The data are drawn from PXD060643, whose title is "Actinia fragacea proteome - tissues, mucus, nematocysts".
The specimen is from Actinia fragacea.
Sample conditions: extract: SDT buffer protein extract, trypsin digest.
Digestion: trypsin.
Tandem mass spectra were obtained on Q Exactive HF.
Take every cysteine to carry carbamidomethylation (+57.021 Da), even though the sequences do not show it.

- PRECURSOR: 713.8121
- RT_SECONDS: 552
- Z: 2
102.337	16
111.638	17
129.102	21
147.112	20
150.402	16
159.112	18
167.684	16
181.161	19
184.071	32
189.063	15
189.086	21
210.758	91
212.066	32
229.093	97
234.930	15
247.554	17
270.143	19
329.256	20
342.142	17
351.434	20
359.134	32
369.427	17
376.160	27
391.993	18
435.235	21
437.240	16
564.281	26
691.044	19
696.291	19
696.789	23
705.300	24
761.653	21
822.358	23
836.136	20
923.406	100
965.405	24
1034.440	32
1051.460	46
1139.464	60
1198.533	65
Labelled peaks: y1 +K (147.112), y3 +CK (435.235), y4 +E (564.281), y6 +EE (822.358), y7 +T (923.406), y8 +Q (1051.460), y9 +F (1198.533), b2 +NN (229.093), b3 +F (376.160), y1-H2O (129.102), y8-NH3 (1034.440), b2-NH3 (212.066), b3-NH3 (359.134), p-NH3^2+ (705.300)
First choice: NNFQTEEECKK
Certainty: fairly high, 90%
Molecular formula: C58H91N17O23S; Calculated monoisotopic mass: 1425.6194 Da; Precursor mass error: -6.9 ppm; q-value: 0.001; Residues whose order the peaks leave open: C9-K10